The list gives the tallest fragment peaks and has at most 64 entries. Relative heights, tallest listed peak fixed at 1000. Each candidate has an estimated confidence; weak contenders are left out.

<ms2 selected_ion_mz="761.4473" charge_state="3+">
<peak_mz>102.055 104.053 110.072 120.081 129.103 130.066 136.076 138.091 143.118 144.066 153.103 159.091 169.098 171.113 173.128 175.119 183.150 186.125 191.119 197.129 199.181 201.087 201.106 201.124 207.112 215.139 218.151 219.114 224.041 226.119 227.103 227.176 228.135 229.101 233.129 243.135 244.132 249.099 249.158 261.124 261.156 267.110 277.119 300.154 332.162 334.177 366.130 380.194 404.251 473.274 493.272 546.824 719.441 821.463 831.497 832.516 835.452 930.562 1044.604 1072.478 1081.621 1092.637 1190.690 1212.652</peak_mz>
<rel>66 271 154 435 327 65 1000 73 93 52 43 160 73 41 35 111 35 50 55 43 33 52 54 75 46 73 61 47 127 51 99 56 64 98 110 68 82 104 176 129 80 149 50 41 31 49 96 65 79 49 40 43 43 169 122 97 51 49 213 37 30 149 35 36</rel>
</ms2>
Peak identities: y2 (261.156) | y6 (719.441) | y7 (832.516) | y9 (1092.637) | y9++ (546.824) | b2 (267.110) | b3 (380.194) | b4 (493.272) | b11 (1190.690) | y1-H2O (129.103) | y2-NH3 (244.132) | b2-H2O (249.099) | a1 (102.055) | VPYI internal (473.274) | immonium H (110.072) | immonium F (120.081) | immonium Y (136.076)
Putative peptide: EHILLSKNVGVPYIVVFLNK (confidence 90%)
Formula: C109H176N26O27 | Precursor mass error: +0.1 ppm | Explained intensity: 44% | Protein: Elongation factor Tu (tuf, P33166) | Precursor neutral mass: 2281.320 Da

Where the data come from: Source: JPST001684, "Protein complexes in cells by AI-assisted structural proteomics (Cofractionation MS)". organism=Bacillus subtilis subsp. subtilis str. 168. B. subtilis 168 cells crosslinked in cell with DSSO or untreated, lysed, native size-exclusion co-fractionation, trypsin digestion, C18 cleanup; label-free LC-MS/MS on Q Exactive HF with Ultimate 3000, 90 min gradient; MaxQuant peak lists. Recorded for this sample: strain: 168. Digestion was done with trypsin.